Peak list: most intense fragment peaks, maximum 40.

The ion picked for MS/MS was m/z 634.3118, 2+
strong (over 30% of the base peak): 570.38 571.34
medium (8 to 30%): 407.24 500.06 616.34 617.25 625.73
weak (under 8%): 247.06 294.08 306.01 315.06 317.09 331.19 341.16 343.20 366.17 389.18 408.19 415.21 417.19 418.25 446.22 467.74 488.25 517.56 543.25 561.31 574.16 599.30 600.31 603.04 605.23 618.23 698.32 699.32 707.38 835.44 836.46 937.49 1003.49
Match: YAVVHHN[Deamidated]DVGR, 0.99
Modifications: deamidation on N7; Precursor error: -1.2 ppm; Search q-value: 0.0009; Protein match: Alkyl hydroperoxide reductase subunit AhpC (HNR31_000931, A0A7W0BX40); Protein positions: 141-151; Taxon: Thermaerobacillus caldiproteolyticus; Observed mass: 1266.609 Da; Order not shown by the fragments: Y1-V3, V9-R11
Interpreted peaks: 331.19 (y3) | 446.22 (y4) | 561.31 (y5) | 698.32 (y6) | 835.44 (y7) | 467.74 (y8^2) | 570.38 (b5) | 707.38 (b6) | 937.49 (b8) | 543.25 (y5-H2O) | 415.21 (b4-H2O) | 571.34 (b5 M+1) | 699.32 (y6 M+1) | 836.46 (y7 M+1)

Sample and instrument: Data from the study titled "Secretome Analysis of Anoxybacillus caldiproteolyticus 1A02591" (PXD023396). This sample is of Thermaerobacillus caldiproteolyticus origin. Recorded for this sample: strain: 1A02591; material: culture supernatant (secretome); medium: casein medium (0.3% casein, 0.2% yeast extract, artificial seawater, pH 7.5); time: 12 h growth at 55°C; extract: TCA/acetone precipitated proteins, trypsin digest; genome: JAEILW000000000. The digest was prepared with trypsin. The instrument was LTQ Orbitrap Elite, and the fragmentation method was CID. Expect fragment mass errors of up to 0.5 m/z.